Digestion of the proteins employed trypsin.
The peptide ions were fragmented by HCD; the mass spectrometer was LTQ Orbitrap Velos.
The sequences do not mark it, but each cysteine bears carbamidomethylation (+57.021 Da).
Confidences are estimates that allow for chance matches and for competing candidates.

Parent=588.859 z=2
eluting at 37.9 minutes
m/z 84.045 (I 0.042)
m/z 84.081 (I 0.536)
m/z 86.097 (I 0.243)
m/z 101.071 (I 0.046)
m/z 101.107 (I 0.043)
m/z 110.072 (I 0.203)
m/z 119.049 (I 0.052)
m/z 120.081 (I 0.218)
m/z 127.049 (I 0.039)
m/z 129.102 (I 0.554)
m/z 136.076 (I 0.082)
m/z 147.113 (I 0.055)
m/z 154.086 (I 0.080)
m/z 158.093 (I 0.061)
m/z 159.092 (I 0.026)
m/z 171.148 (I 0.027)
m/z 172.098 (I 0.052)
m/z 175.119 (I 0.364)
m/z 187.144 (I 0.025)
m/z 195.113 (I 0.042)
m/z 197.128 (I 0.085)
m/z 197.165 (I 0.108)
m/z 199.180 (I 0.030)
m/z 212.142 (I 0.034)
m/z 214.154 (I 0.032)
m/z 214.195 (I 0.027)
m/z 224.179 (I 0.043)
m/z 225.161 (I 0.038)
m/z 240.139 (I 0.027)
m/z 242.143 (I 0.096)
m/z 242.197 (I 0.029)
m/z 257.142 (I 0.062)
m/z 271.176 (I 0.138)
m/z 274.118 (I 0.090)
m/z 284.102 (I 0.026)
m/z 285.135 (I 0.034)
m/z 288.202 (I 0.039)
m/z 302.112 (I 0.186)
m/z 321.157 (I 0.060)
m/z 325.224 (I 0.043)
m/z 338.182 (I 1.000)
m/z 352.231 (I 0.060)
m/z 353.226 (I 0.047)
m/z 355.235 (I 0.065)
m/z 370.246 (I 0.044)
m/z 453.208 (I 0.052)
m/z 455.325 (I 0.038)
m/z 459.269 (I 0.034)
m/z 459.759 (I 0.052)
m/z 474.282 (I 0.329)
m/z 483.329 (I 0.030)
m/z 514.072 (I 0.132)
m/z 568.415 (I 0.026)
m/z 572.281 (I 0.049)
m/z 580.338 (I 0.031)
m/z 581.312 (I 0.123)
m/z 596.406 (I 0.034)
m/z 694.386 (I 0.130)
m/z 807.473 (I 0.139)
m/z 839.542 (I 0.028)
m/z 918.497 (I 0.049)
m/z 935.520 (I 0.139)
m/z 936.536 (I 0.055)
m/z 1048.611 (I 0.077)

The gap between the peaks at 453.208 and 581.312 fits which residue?
gap=128.104; residue=lysine (K); residue mass=128.095

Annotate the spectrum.
* 175.119 = y1+
* 338.182 = y2+
* 453.208 = y3+
* 581.312 = y4+
* 694.386 = y5+
* 807.473 = y6+
* 935.520 = y7+
* 1048.611 = y8+
* 370.246 = b3+
* 483.329 = b4+
* 596.406 = b5+
* 839.542 = b7+
* 158.093 = y1-NH3+
* 321.157 = y2-NH3+
* 918.497 = y7-NH3+
* 459.269 = y7-H2O++
* 459.759 = y7-NH3++
* 224.179 = b2-H2O+
* 225.161 = b2-NH3+
* 352.231 = b3-H2O+
* 101.107 = a1+
* 214.195 = a2+
* 568.415 = a5+
* 580.338 = prec-NH3++
* 355.235 = int LQL
* 84.045 = Q-NH3 immonium
* 84.081 = K-NH3 immonium
* 86.097 = L/I immonium
* 101.071 = Q immonium
* 136.076 = Y immonium

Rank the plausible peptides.
KLQLIKDYR
How sure: 99%

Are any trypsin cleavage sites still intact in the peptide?
2 missed, following K1 and K6.

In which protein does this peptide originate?
14-3-3 protein theta (Ywhaq, P68254), residues 75 to 83.